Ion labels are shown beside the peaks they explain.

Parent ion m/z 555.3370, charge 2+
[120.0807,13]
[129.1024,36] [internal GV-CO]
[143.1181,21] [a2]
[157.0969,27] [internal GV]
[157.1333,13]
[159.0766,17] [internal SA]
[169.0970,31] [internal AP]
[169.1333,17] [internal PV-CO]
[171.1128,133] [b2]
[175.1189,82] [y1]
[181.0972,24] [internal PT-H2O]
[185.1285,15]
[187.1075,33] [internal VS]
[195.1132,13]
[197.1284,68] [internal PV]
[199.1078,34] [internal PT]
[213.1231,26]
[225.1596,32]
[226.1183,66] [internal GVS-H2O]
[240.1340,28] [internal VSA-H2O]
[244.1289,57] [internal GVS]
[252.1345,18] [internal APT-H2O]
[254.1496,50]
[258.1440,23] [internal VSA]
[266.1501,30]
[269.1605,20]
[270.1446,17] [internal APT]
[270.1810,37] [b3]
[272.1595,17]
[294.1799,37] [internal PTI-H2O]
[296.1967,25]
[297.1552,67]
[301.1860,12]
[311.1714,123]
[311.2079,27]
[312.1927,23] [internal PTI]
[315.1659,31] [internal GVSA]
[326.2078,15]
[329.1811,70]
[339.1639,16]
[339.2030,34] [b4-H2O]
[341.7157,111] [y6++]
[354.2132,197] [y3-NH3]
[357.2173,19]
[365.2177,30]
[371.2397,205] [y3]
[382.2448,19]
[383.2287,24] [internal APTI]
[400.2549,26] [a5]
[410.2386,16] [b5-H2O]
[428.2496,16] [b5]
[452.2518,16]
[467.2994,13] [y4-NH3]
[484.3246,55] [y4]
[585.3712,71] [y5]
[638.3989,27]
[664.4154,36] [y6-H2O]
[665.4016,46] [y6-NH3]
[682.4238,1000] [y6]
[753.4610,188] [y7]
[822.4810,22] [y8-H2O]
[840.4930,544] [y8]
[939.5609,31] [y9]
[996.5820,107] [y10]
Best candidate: LGVSAPTIPVR (99%)
Formula: C50H88N14O14; Calculated mass: 1108.6604 Da; Error: -0.9 ppm; Matched intensity: 84%; Cleavages seen: 9 of 10; Neutral mass: 1108.659 Da; Order not shown by the fragments: P9-V10

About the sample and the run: Experimental condition: run type: standard. Spectra were acquired by HCD fragmentation. The peptides are synthetic standards.